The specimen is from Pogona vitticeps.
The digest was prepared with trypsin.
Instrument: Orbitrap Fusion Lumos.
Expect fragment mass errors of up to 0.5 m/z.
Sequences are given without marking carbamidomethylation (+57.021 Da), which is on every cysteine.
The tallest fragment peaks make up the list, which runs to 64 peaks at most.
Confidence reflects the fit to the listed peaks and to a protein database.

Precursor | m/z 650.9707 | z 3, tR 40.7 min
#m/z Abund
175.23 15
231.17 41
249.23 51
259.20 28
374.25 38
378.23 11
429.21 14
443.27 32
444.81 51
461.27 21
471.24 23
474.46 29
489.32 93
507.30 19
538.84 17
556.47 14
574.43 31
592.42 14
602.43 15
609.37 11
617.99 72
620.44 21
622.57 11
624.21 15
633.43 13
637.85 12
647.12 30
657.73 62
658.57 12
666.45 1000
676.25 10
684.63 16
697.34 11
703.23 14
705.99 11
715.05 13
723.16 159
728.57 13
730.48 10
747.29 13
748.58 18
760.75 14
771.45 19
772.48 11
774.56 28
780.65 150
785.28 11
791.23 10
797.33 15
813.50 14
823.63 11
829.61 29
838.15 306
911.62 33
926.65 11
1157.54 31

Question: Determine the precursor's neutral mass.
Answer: The expression (m/z − 1.00728) × 3 evaluates to 1949.890 Da.

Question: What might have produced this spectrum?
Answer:
- EFDDLPSAEQREACKR: 0.99

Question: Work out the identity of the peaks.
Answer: 249.23 a2 | 259.20 b2-H2O | 374.25 b3-H2O | 444.81 y11 3+ | 474.46 y7 2+ | 489.32 b4-H2O | 574.43 y9 2+ | 617.99 y10 2+ | 620.44 b5 | 666.45 y11 2+ | 723.16 y12 2+ | 780.65 y13 2+ | 838.15 y14 2+ | 911.62 y15 2+

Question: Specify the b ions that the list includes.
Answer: b5.

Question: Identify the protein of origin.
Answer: Calcium-transporting ATPase (ATP2A1, A0ABM5GSL3), residues 657 to 672.

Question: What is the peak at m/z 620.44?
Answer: The peak at m/z 620.44 belongs to b5, i.e. the first 5 residues (EFDDL), charge 1+.

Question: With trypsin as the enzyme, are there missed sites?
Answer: 2 in total, after R11 and K15.